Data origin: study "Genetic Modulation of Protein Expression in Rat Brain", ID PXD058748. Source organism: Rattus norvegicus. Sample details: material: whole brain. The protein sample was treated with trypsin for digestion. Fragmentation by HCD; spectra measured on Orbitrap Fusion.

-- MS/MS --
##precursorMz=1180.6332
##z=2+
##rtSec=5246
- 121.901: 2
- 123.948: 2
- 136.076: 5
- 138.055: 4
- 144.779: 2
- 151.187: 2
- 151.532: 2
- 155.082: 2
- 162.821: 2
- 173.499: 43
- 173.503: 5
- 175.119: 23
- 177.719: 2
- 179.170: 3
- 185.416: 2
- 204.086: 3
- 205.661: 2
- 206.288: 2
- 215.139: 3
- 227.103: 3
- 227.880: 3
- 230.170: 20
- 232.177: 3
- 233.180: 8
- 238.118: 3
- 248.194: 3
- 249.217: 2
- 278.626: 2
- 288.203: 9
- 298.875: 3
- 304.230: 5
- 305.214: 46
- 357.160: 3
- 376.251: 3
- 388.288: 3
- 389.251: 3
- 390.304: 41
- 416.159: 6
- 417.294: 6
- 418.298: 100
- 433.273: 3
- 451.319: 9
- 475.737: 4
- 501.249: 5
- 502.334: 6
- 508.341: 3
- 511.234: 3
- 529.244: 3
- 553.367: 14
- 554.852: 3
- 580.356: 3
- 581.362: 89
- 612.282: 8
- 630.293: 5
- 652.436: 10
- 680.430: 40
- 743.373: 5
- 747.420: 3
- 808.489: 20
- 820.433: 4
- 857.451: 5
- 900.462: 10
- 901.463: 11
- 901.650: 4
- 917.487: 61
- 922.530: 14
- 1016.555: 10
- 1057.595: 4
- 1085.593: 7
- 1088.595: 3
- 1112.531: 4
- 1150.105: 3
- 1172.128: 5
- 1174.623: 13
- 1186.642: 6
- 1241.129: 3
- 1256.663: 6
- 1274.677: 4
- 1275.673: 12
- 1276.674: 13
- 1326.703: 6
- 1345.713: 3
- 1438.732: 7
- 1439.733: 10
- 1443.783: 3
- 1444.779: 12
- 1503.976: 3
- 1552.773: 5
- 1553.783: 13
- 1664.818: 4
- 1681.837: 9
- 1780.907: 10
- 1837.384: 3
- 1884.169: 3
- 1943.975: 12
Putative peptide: [+304.2071]-LYVQNYTSAVPGTC[+57.0215]LTIR 99%
Elemental formula: C99[13C]7H171N25[15N]2O31S | Precursor mass error: -0.5 ppm | Share of listed intensity explained: 67% | Bonds covered: 14 of 17 | Taxon: Rattus norvegicus | Residues the ladder does not order: S8-A9, G12-C14
Peak identities: {"imm(Y)": 136.076, "internal PG": 155.082, "y1": 175.119, "internal LT": 215.139, "y2": 288.203, "intact tag": 305.214, "y3": 389.251, "a1": 390.304, "internal PGTC[+57.0215]": 416.159, "b1": 418.298, "y4": 502.334, "internal PGTC[+57.0215]L": 529.244, "a2": 553.367, "b2": 581.362, "internal PGTC[+57.0215]LT": 630.293, "a3": 652.436, "b3": 680.430, "b4": 808.489, "y7": 820.433, "y8-NH3": 900.462, "y8-NH3 iso1": 901.463, "y8": 917.487, "b5": 922.530, "y9": 1016.555, "a6": 1057.595, "b6": 1085.593, "p-NH3^2": 1172.128, "y11": 1174.623, "b7": 1186.642, "y12": 1275.673, "y12 iso1": 1276.674, "b9-H2O": 1326.703, "y13": 1438.732, "y13 iso1": 1439.733, "b10": 1443.783, "y14": 1552.773}